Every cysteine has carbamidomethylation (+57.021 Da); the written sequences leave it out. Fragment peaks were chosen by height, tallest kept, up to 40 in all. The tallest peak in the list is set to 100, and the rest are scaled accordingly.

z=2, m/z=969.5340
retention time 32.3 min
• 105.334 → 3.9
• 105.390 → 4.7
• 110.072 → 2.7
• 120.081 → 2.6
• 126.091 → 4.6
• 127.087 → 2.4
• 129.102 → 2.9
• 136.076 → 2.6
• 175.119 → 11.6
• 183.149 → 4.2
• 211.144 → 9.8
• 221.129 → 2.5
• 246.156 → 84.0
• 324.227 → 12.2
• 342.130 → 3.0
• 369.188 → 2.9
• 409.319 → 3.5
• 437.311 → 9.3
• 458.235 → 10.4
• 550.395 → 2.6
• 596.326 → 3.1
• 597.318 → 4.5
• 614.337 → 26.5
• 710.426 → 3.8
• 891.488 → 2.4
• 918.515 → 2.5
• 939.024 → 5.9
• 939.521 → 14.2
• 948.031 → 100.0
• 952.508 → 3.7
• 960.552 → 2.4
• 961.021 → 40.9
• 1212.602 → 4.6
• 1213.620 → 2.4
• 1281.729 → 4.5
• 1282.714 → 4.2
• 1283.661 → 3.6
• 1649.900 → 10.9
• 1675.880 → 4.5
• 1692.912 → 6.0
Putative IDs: {"LPIILCINK[Carbamyl]TDRPDAR": "moderate"}
Measured neutral mass: 1937.053 Da
Annotated peaks:
y1	175.119
a2	183.149
b2	211.144
y2	246.156
b3	324.227
DRP internal	369.188
a4	409.319
b4	437.311
y4	458.235
b5	550.395
y5-H2O	596.326
y5	614.337
b6	710.426
p-NH3 2+	961.021
b14-NH3	1675.880
b14	1692.912

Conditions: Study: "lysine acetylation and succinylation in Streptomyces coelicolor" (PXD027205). Sample organism: Streptomyces coelicolor. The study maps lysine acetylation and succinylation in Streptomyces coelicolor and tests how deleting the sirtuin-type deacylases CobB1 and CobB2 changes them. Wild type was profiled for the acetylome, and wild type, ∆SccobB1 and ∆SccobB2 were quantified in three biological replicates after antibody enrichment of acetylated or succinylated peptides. Sample details: strain: M145; material: mycelium cells; medium: TSB with 50 mM glucose; time: log phase, 2 days. Peptides were generated by digestion with trypsin. How were the spectra acquired? On Q Exactive HF-X, using HCD.